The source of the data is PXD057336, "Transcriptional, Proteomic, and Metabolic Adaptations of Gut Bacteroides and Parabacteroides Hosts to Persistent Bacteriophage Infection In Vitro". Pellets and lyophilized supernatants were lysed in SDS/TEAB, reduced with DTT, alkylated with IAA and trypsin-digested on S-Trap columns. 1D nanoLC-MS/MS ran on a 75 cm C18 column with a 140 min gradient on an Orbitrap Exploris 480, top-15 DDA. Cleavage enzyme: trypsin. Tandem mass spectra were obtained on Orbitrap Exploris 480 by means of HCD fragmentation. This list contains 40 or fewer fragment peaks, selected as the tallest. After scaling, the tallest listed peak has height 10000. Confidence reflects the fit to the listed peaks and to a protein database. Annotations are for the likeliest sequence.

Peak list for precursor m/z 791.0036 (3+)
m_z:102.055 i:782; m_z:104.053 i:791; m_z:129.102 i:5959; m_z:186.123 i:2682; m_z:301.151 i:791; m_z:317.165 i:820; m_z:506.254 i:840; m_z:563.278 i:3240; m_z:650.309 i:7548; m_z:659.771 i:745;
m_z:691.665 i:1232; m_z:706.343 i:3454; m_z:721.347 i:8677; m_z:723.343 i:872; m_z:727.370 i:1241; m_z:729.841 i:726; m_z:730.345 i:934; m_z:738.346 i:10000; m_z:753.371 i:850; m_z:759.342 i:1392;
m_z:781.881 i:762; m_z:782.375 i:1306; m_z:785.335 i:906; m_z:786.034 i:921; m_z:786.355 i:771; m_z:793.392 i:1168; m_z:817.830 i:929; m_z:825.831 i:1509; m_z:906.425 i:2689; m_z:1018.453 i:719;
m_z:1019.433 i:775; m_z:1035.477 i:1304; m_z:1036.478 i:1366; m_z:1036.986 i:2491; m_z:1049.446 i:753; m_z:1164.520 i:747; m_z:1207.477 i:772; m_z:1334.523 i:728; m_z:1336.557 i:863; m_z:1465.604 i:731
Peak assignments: 506.254 (y5), 563.278 (y6 +G), 650.309 (y7 +S), 721.347 (y8 +A), 906.425 (y10 +NA), 1035.477 (y11 +E), 1164.520 (y12 +E), 317.165 (b3 +MGK), 1049.446 (b9), 1207.477 (b11 +GT), 1336.557 (b12 +E), 1465.604 (b13 +E), 825.831 (b15++ +NA), 129.102 (y1-H2O), 1018.453 (y11-NH3), 1019.433 (y20-NH3++), 659.771 (b12-H2O++), 785.335 (precursor-NH3+++), 186.123 (int. GK), 102.055 (immonium E), 104.053 (immonium M), 1036.478 (y11 isotope)
Plausible peptides:
* MGKPEEM(ox)ETGTEENAASGSGNTK: 80%
* M(ox)GKPEEMETGTEENAASGSGNTK: 5%
Localization is not certain.
Protein match: PspC domain-containing protein (DWX27_09600, A0A3E4KTH1)
Taxon: Bacteroides intestinalis
Neutral mass: 2369.989 Da